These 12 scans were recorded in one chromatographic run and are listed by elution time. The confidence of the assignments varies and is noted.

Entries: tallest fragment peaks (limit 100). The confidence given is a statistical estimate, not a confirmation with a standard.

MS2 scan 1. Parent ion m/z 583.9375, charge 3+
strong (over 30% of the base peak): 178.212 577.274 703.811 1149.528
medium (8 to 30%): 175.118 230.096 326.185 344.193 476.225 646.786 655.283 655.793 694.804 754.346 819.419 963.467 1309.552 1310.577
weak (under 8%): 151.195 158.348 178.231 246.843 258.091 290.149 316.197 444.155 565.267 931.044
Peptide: K[GG]TPC[Carbamidomethyl]GEGSK[GG]TWDR (confidence 0.90)
Mass error: +0.4 ppm
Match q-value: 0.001
Order not fixed by the main ion series: K1-T2, G5-E6, G7-S8
Assignments:
y1: 175.118
internal PC[Carbamidomethyl]-CO: 230.096
internal PC[Carbamidomethyl]: 258.091
y2: 290.149
a2: 316.197
b2-H2O: 326.185
b2: 344.193
internal PC[Carbamidomethyl]GE: 444.155
y3: 476.225
y4: 577.274
y10^2: 655.283
y11-H2O^2: 694.804
y11^2: 703.811
y5: 819.419
y7: 963.467
y9: 1149.528
y10: 1309.552

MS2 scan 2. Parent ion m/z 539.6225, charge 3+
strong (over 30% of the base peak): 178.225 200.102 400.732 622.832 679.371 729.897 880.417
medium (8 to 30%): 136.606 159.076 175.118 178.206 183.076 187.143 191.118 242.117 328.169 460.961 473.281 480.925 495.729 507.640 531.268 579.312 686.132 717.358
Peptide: SATLSK[GG]DIRPVC[Carbamidomethyl]R (confidence 0.99)
Mass error: -0.5 ppm
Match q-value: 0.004
Order not fixed by the main ion series: S1-A2, K6-D7, I8-R9, P10-C12
Assignments:
b2: 159.076
y1: 175.118
b3-H2O: 242.117
y6^2: 400.732
y4: 531.268
y8^2: 579.312
y9^2: 622.832
y10^2: 679.371
y11^2: 729.897

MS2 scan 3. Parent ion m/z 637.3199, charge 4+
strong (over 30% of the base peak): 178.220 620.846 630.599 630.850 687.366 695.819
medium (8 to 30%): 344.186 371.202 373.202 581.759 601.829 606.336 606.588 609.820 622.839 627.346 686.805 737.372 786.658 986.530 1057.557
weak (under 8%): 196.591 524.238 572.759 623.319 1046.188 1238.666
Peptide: K[GG]ESKEEETSIDVAGK[GG]PNEVTK (confidence 0.20) or KESK[GG]EEETSIDVAGK[GG]PNEVTK (confidence 0.10)
The doubt is over which residue is modified.
Assignments, taking the likeliest candidate:
y6^2: 344.186
internal AGK[GG]: 371.202
b9-H2O^2: 572.759
b9^2: 581.759
b11-H2O^2: 686.805
y6: 687.366
b11^2: 695.819
y8: 986.530
y9: 1057.557

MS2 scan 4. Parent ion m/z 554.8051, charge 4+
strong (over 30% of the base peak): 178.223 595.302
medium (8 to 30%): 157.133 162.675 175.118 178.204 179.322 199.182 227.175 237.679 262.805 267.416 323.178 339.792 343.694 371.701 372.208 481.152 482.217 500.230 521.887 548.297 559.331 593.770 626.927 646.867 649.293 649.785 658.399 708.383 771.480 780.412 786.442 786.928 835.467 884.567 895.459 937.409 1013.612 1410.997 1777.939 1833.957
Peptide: K[GG]HPAPPPSNYEILVK[GG]AAR (confidence 0.85)
Mass error: +2.3 ppm
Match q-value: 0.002
Order not fixed by the main ion series: K1-A4, P7-Y10, K15-A17
Assignments:
y1: 175.118
b5^2: 323.178
b6^2: 371.701
b4: 548.297
y4: 559.331
y5: 658.399
y6: 771.480
y13^2: 786.442
y7: 884.567
y8: 1013.612

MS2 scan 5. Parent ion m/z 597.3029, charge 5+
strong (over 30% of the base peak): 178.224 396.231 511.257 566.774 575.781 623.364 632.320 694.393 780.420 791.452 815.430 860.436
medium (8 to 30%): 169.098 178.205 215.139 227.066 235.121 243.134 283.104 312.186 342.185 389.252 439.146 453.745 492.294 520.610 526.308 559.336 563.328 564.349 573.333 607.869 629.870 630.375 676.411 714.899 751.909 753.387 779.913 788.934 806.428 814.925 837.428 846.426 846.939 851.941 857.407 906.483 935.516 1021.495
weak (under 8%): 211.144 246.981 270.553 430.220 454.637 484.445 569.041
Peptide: no reliable match

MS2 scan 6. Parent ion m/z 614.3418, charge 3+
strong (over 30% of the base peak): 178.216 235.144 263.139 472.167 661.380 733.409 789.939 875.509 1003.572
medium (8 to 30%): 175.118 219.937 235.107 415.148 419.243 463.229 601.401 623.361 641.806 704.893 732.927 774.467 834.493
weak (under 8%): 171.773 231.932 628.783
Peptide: YVLGYK[GG]QTLK[GG]MIR (confidence 0.85)
Mass error: +0.4 ppm
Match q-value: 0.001
Order not fixed by the main ion series: Y1-V2, M11-I12
Assignments:
y1: 175.118
a2: 235.144
b2: 263.139
y3: 419.243
internal GYK[GG]: 463.229
y8^2: 623.361
y4: 661.380
y9^2: 704.893
y10^2: 733.409
y5: 774.467
y11^2: 789.939
y6: 875.509
y7: 1003.572

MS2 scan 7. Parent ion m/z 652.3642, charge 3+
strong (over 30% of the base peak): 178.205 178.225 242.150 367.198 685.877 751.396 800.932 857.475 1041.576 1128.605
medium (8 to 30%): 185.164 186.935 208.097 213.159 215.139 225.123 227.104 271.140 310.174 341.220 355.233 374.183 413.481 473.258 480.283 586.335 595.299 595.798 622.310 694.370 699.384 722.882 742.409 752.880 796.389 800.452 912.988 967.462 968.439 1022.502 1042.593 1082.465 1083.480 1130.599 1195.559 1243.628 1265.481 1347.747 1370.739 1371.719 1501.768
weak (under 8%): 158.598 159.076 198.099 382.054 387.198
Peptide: LQLVMK[GG]SGK[GG]YVLGYK (confidence 0.65)
Assignments:
internal LV-CO: 185.164
internal LV: 213.159
b2-NH3: 225.123
b2: 242.150
y2: 310.174
internal QLV: 341.220
b3: 355.233
y3: 367.198
internal MK[GG]: 374.183
internal K[GG]SG: 387.198
internal VMK[GG]: 473.258
y4: 480.283
internal LVMK[GG]: 586.335
y10^2: 685.877
y6: 742.409
y11^2: 751.396
y12^2: 800.932
y13^2: 857.475
y14-NH3^2: 912.988
y8: 1041.576
y9: 1128.605
y10: 1370.739
y11: 1501.768

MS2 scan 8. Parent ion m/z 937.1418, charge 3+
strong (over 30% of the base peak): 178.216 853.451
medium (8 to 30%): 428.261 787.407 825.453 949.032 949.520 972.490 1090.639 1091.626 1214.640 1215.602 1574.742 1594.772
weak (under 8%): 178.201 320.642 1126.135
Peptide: RTEGVGPGVPGEVEMVK[GG]GQPFDVGPR as its M+1 isotope (confidence 0.60)
Assignments:
y4: 428.261
y7: 787.407
a9: 825.453
b9: 853.451
y9: 972.490
y10: 1214.640
b16: 1594.772

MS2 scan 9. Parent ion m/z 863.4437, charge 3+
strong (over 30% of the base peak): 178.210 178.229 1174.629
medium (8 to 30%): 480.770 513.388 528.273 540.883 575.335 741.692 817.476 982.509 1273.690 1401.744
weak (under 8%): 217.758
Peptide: GLDK[GG]VMETQAQVDELK[GG]GIMVR (confidence 0.40)
Assignments:
b4: 528.273
y5: 575.335
y6: 817.476
y9: 1174.629
y10: 1273.690
y11: 1401.744

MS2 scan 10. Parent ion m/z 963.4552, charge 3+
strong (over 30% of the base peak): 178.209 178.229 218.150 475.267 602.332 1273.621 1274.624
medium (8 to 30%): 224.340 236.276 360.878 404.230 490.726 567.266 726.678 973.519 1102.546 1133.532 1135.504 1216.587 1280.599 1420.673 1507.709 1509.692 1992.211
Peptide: PSK[GG]ASASGFADFTSFGNEEQQLAWAK (confidence 0.90)
Mass error: +0.9 ppm
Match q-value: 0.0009
Order not fixed by the main ion series: P1-D11, E19-L22, A25-K26
Assignments:
y2: 218.150
y3: 404.230
y4: 475.267
b11^2: 567.266
y8: 973.519
y9: 1102.546
b11: 1133.532
y10: 1216.587
y11: 1273.621
y11 M+1: 1274.624
b12: 1280.599
y12: 1420.673
y13: 1507.709

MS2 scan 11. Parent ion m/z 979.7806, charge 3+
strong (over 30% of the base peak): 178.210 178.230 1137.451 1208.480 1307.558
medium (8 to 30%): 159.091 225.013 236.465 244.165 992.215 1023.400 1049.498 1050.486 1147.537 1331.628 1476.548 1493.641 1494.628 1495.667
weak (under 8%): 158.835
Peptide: IK[GG]C[Carbamidomethyl]WN[Deamidated]GVATWLWVANDENC[Carbamidomethyl]GIC[Carbamidomethyl]R (confidence 0.90)
Mass error: +1.5 ppm
Order not fixed by the main ion series: I1-W10, D16-R23
Assignments:
immonium W: 159.091
y8: 1023.400
y9: 1137.451
y10: 1208.480
y11: 1307.558
b10: 1331.628
y12: 1493.641

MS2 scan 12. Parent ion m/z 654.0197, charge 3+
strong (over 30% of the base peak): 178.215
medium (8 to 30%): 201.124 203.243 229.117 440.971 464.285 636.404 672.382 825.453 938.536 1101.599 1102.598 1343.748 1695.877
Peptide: LN[Deamidated]SSTIK[GG]YLDFVFAVK (confidence 0.90)
Mass error: +1.0 ppm
Order not fixed by the main ion series: L1-N2, S3-I6, D10-V12, F13-K16
Assignments:
a2: 201.124
b2: 229.117
y4: 464.285
y10^2: 672.382
y7: 825.453
y8: 938.536
y9: 1101.599
y9 M+1: 1102.598
y10: 1343.748

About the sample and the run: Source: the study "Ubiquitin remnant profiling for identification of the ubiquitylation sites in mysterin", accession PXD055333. Sample species: Homo sapiens. Sample details: strain: HEK293T; material: cells; genotype: mysterin RZ finger mutant (H4509A) overexpression; extract: K-ε-GG ubiquitin remnant peptide enrichment. The enzyme used for digestion was trypsin. Spectra from Orbitrap Fusion Lumos, fragmentation method HCD.